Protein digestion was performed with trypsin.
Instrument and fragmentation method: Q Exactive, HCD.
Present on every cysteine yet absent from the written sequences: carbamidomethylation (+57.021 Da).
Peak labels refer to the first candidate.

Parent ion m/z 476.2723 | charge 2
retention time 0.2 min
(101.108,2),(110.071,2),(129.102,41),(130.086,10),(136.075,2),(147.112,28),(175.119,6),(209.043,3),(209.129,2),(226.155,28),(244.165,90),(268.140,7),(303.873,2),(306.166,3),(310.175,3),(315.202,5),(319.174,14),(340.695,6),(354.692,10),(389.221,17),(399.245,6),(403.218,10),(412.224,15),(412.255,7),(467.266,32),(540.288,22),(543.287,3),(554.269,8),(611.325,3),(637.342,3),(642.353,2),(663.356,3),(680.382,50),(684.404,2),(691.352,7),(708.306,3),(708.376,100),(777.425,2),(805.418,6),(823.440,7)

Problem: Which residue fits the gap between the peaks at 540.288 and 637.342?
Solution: The spacing comes out at 97.054. That corresponds to proline (P), residue mass 97.053.

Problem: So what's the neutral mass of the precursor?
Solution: 950.530 Da, where the mass equals 2 times (m/z − 1.00728).

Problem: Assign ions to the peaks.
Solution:
mz,ion
101.108,imm(K)
129.102,y(1)-H2O
130.086,y(1)-NH3
147.112,y(1)
226.155,y(2)-H2O
244.165,y(2)
268.140,b(2)
315.202,y(3)
319.174,b(6) 2+
354.692,b(7) 2+
403.218,b(8) 2+
412.255,y(4)
467.266,parent-H2O 2+
540.288,b(5)
637.342,b(6)
680.382,a(7)
684.404,y(7)
691.352,b(7)-NH3
708.376,b(7)

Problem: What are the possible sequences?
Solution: (pyro)-QRGSKPAPK [confident]

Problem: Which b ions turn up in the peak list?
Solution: b2, b5, b6, b7 and b8.

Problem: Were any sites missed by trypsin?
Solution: It contains 1, located after R2.